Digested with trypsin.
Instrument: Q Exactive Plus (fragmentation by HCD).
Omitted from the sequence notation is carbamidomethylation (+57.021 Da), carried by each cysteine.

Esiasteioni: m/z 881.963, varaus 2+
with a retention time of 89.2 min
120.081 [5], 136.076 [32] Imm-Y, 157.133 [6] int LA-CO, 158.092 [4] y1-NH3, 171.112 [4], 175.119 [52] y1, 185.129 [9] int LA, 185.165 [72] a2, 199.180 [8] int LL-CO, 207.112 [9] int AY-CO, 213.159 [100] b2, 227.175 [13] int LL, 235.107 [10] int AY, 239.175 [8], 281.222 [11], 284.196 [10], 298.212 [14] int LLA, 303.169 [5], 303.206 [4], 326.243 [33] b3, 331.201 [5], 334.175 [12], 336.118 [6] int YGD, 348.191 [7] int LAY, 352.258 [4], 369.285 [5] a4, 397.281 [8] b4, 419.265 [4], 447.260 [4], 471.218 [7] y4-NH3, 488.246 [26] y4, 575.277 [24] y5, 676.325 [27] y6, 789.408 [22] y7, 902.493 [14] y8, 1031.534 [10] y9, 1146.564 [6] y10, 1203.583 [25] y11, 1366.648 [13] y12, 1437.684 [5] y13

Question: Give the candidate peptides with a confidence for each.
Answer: VLLAYGDELLTSPTDR 99%

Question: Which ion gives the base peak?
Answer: At m/z 213.159 the ion is b2, which denotes the first 2 residues (VL), charge 1+.

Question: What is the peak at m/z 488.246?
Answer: The ion at m/z 488.246 is y4, corresponding to the last 4 residues (PTDR), charge 1+.

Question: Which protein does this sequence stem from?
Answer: Ammonia monooxygenase subunit B (SAMN05216334_10989, A0A1H5UXP0, Nitrosomonas ureae), residues 223 to 238; it is shared, with other genes numbering 2.

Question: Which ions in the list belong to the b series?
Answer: b2, b3 and b4.